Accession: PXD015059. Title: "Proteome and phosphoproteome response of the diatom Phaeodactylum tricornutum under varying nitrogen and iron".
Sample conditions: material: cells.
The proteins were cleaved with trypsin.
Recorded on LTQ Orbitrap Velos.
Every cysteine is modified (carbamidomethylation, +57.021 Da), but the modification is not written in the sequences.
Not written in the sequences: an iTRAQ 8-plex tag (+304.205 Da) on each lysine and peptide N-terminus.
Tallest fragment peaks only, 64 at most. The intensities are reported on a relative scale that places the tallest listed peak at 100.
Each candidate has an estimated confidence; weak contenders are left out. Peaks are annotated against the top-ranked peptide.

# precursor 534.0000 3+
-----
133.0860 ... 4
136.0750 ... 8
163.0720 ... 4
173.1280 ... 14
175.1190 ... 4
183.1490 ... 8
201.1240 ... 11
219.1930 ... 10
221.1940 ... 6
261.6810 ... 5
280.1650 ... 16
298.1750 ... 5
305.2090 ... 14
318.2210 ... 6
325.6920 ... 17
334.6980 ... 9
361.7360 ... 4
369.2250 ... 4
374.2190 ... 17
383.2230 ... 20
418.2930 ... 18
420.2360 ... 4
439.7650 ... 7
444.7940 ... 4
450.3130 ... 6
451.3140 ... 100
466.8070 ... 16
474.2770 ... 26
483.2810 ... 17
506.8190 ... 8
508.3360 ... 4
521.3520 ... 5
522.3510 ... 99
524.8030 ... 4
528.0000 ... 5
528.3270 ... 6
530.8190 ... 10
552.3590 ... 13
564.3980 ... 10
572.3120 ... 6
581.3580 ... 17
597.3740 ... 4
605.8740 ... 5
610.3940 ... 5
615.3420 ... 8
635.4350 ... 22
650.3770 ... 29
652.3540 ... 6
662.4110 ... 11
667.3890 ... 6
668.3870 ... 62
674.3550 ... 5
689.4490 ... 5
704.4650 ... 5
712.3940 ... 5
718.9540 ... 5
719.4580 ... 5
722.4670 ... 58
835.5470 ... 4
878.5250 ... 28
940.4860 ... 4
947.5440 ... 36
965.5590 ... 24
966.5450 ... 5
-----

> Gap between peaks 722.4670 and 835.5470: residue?
A gap of 113.0800 fits leucine or isoleucine (L/I), residue mass 113.0841.

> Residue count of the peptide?
It contains 9 residues.

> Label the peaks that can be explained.
y1 = 451.3140 | y2 = 522.3510 | y2^2+ = 261.6810 | y3 = 635.4350 | y3^2+ = 318.2210 | y4 = 722.4670 | y4^2+ = 361.7360 | y5 = 835.5470 | y6^2+ = 466.8070 | b1 = 418.2930 | b2 = 581.3580 | b3 = 668.3870 | b5 = 878.5250 | b6 = 965.5590 | y4-H2O = 704.4650 | b3-H2O = 650.3770 | b6-H2O = 947.5440 | prec-H2O^3+ = 528.0000 | prec-NH3^3+ = 528.3270 | IS-CO internal = 173.1280 | IS internal = 201.1240 | SPI-H2O internal = 280.1650 | SPI internal = 298.1750 | immonium Y = 136.0750 | whole tag = 305.2090

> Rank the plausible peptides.
LYSPISLAK (prob. 0.99)

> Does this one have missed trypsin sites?
No missed cleavages.

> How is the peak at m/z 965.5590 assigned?
Peak m/z 965.5590 -> b6: the first 6 residues (LYSPIS), charge 1+.